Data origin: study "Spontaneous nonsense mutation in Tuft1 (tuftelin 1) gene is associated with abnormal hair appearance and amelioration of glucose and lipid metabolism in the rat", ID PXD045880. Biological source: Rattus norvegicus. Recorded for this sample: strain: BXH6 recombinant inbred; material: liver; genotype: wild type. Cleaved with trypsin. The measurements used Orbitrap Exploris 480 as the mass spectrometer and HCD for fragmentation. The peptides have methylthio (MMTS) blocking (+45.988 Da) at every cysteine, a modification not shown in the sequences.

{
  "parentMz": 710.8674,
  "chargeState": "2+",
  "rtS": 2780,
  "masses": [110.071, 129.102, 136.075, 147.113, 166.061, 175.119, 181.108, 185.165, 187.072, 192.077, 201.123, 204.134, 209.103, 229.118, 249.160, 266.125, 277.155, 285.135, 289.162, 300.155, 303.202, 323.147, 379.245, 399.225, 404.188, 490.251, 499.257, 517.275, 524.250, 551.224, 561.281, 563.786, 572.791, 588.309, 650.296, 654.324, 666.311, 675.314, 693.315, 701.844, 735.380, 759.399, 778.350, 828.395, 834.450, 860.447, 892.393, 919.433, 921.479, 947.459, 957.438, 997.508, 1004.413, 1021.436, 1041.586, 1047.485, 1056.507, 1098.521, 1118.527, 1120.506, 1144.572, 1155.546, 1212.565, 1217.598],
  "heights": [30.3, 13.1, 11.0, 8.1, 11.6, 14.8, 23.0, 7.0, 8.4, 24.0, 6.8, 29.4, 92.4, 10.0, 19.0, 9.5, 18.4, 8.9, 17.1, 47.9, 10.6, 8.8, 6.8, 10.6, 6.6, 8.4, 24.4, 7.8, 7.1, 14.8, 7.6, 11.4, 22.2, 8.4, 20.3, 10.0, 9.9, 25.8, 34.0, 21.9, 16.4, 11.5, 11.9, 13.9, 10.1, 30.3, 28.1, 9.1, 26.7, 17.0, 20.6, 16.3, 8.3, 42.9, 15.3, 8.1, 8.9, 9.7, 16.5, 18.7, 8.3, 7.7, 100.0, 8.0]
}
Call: LYFHTDAAQAVGK, probability 0.99
Modified residues: none; Calculated monoisotopic mass: 1419.7147 Da; Source protein: Cysteine desulfurase (Nfs1, Q99P39); Protein's organism: Rattus norvegicus; Observed mass: 1419.720 Da
Ion assignments:
m/z 860.45: y9+
m/z 110.07: immonium H
m/z 204.13: y2+
m/z 499.26: y10++
m/z 572.79: y11++
m/z 249.16: a2+
m/z 277.16: b2+
m/z 1118.53: b10+
m/z 997.51: y10+
m/z 129.10: y1-H2O+
m/z 759.40: y8+
m/z 563.79: y11-H2O++
m/z 136.08: immonium Y
m/z 303.20: y3+
m/z 654.32: y12++
m/z 919.43: b8+
m/z 490.25: y10-H2O++
m/z 1144.57: y11+
m/z 1047.49: b9+
m/z 147.11: y1+
m/z 1217.60: b11+
m/z 561.28: b4+
m/z 524.25: b9++
Likely interfering peptide: ADIVENQVM[+15.9949]DNR (2+, m/z 710.33): y1+ 175.12, b2+ 187.07, y2+ 289.16, b3+ 300.16, b4+ 399.23, y3+ 404.19, y4+ 551.22, y5+ 650.30, y6+ 778.35, y7+ 892.39, y8+ 1021.44, y9+ 1120.51